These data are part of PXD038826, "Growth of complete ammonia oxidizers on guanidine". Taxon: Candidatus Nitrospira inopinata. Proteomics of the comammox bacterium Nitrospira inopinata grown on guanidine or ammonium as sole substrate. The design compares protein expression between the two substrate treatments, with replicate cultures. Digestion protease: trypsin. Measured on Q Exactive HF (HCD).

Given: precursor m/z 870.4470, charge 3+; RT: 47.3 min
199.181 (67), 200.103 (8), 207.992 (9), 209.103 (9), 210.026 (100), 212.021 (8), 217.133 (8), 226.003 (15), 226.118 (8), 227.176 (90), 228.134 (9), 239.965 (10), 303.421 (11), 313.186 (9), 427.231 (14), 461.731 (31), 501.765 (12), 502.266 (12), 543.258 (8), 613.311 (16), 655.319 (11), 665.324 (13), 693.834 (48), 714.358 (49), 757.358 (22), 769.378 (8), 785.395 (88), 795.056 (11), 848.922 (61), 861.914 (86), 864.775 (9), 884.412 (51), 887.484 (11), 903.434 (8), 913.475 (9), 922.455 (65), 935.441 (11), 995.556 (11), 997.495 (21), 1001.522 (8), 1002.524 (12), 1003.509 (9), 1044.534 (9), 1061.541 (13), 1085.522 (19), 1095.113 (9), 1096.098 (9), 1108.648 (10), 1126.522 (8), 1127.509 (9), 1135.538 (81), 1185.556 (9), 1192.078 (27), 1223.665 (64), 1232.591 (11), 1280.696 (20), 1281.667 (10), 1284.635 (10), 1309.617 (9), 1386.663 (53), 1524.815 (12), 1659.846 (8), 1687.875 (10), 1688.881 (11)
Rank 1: LLLPSERGELN[Deamidated]GPFYHATYAGFR
Match confidence: 0.99
Alternatives: none
PTMs: deamidation on N11 | Intensity explained: 57% | Bonds covered: 12 of 22 | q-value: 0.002 | Order not fixed by the main ion series: P4-E9, Y19-R23
Peak identities: 199.181 a2, 209.103 internal HA, 227.176 b2, 461.731 y8^2+, 543.258 y9^2+, 613.311 y5, 665.324 y11^2+, 693.834 y12^2+, 714.358 y6, 757.358 y20^3+, 785.395 y7, 795.056 y21^3+, 864.775 p-NH3^3+, 922.455 y8, 995.556 b9, 1085.522 y9, 1108.648 b10, 1135.538 y20^2+, 1192.078 y21^2+, 1223.665 b11, 1232.591 y10, 1280.696 b12, 1386.663 y12, 1524.815 b14, 1687.875 b15, 1688.881 b15 M+1